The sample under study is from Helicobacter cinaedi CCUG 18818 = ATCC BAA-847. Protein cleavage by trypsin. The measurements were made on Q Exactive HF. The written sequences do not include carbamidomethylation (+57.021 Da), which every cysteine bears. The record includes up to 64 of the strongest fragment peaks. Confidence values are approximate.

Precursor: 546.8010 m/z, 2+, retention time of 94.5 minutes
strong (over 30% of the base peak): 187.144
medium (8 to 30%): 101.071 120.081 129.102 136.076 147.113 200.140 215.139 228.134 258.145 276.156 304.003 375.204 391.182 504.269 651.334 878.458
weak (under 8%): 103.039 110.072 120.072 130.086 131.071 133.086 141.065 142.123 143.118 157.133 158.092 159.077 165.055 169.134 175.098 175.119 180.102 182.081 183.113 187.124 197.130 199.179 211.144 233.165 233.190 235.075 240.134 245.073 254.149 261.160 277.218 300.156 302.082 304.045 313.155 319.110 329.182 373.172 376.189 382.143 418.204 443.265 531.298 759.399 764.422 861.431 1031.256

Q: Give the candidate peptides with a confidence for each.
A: TLNLFLDEK
Estimated confidence: almost certain, 99%
Runners-up: none found

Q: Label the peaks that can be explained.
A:
F immonium: 120.081
y1-H2O: 129.102
y1-NH3: 130.086
y1: 147.113
a2: 187.144
b2-H2O: 197.130
int. LN-CO: 200.140
b2: 215.139
int. LN: 228.134
int. LF-CO: 233.165
y2-H2O: 258.145
int. LF: 261.160
y2: 276.156
b3: 329.182
y3-H2O: 373.172
int. NLF: 375.204
int. FLD: 376.189
y3: 391.182
y4: 504.269
y5: 651.334
y6: 764.422
y7-NH3: 861.431
y7: 878.458

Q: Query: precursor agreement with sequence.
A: Theory gives m/z 546.8004; the error is then +1.1 ppm.